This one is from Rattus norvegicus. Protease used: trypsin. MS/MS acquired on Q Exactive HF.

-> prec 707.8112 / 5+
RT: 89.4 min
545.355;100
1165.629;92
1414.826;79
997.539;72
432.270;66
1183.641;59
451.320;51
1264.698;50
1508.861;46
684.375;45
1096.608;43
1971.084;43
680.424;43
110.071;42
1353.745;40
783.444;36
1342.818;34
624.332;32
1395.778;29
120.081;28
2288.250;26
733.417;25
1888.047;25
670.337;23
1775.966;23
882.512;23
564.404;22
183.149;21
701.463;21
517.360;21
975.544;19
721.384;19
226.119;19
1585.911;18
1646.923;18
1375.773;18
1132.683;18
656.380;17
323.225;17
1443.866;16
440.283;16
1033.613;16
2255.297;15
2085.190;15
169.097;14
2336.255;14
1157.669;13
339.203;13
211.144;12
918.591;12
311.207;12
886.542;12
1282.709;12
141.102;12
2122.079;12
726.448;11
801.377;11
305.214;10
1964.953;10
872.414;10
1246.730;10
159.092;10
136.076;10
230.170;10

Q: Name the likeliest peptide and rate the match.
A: (tmtpro)-QNHVVDVSVAVSTPAGLITPIVFNAHIK(tmtpro), probability 0.99

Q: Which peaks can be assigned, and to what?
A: imm. H = 110.071, imm. F = 120.081, int PA-CO = 141.102, int PA = 169.097, int PI-CO = 183.149, int PI = 211.144, int PAG = 226.119, intact tag = 305.214, int PAGL = 339.203, y1 = 451.320, y2 = 564.404, a3 = 656.380, b3 = 684.375, y3 = 701.463, b4 = 783.444, b5 = 882.512, y5 = 886.542, b6 = 997.539, y6 = 1033.613, b7 = 1096.608, y7 = 1132.683, b8-H2O = 1165.629, b8 = 1183.641, b9-H2O = 1264.698, b9 = 1282.709, y9 = 1342.818, b10 = 1353.745, y10 = 1443.866

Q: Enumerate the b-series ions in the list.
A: b3, b4, b5, b6, b7, b8, b9 and b10.

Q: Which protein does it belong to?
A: Dihydrolipoyllysine-residue acetyltransferase component of pyruvate dehydrogenase complex, mitochondrial (Dlat, P08461), residues 490 to 517.

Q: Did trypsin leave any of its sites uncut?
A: None were missed.

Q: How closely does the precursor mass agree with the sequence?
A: The m/z should be 707.8117 in theory, so the error is -0.7 ppm.